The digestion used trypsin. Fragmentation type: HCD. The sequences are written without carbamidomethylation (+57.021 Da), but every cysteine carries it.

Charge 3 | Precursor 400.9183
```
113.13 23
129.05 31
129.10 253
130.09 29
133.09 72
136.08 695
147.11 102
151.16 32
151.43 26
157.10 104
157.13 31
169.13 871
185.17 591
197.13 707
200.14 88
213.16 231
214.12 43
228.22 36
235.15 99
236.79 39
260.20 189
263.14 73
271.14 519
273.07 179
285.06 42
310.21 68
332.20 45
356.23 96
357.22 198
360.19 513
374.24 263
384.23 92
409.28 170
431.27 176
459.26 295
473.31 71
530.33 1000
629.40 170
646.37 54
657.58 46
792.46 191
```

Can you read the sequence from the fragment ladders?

For the precursor at m/z 400.9183 in charge state 3+, the neutral mass is 1199.733 Da.

We read the y series from the C-terminus, starting from water plus a proton (19.018):
y1 147.11: +128.09 = K
y2 260.20: +113.09 = L/I
y3 374.24: +114.04 = N
y4 473.31: +99.07 = V
y5 530.33: +57.02 = G
y6 629.40: +99.07 = V
y7 792.46: +163.06 = Y
From the final y ion to the whole peptide (MH+): 408.28 = unidentified residues

The b-ion series, read from the N-terminus, with a start of 1.007 (one proton):
b2 213.16: +212.15 = a gap that could be L/I + V
b3 310.21: +97.05 = P
b4 409.28: +99.07 = V

Putting the steps together: [212.15 Da]PVYVGVNLK. This is not a full sequence. Read L as L or I.

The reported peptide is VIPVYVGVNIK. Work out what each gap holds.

Gap 212.15 -> VI (212.152)
Its calculated mass is 1199.728 Da, and the precursor gives 1199.733.

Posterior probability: 0.99
Fragment assignments: y1-H2O = 129.10 | y1-NH3 = 130.09 | Y immonium = 136.08 | y1 = 147.11 | internal VG = 157.10 | internal PV-CO = 169.13 | a2 = 185.17 | internal PV = 197.13 | b2 = 213.16 | internal VN = 214.12 | internal VY-CO = 235.15 | y2 = 260.20 | internal VY = 263.14 | internal GVN = 271.14 | b3 = 310.21 | y3-H2O = 356.23 | y3-NH3 = 357.22 | internal PVY = 360.19 | y3 = 374.24 | internal GVNI = 384.23 | b4 = 409.28 | internal PVYV = 459.26 | y4 = 473.31 | y5 = 530.33 | y6 = 629.40 | y7 = 792.46